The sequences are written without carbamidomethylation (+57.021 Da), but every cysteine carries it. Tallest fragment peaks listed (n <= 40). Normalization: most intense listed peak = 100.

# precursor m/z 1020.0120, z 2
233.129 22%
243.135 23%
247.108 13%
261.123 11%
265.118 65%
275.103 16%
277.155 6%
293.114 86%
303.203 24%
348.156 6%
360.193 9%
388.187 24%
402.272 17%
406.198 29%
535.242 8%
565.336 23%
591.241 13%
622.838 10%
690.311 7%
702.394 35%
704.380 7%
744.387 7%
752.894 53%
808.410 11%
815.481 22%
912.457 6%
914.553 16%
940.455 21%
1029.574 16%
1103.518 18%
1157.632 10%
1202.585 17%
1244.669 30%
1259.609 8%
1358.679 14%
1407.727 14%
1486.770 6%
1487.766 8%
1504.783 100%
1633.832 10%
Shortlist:
* EYLEPYSQDVLHYVGVK [0.99]
Elemental formula: C95H139N21O29
Theoretical neutral mass: 2038.0048 Da
Precursor mass error: +2.3 ppm
Cleavages seen: 13 of 16
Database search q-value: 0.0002
From protein: Arylphorin (LOC113516268, Q24995)
Protein positions: 446-462
Taxon: Galleria mellonella
Observed mass: 2038.009 Da
Peak assignments:
- 1504.78: y13+
- 293.11: b2+
- 265.12: a2+
- 752.89: y13++
- 702.39: y6+
- 1244.67: y11+
- 406.20: b3+
- 388.19: b3-H2O+
- 303.20: y3+
- 565.34: y5+
- 243.14: int. LE
- 815.48: y7+
- 233.13: int. PY-CO
- 402.27: y4+
- 1029.57: y9+
- 275.10: b2-H2O+
- 914.55: y8+
- 1407.73: y12+
- 591.24: int. PYSQD
- 808.41: y14-H2O++
- 261.12: int. PY
- 622.84: y11++
- 1157.63: y10+
- 1633.83: y14+
- 1487.77: y13-NH3+
- 535.24: b4+
- 690.31: int. PYSQDV
- 744.39: y13-NH3++
- 348.16: int. PYS
- 1486.77: y13-H2O+
- 277.16: int. YL

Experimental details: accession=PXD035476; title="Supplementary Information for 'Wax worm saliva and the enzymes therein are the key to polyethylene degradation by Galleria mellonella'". Derived from Galleria mellonella. Proteolysis: trypsin. The instrument was Q Exactive HF.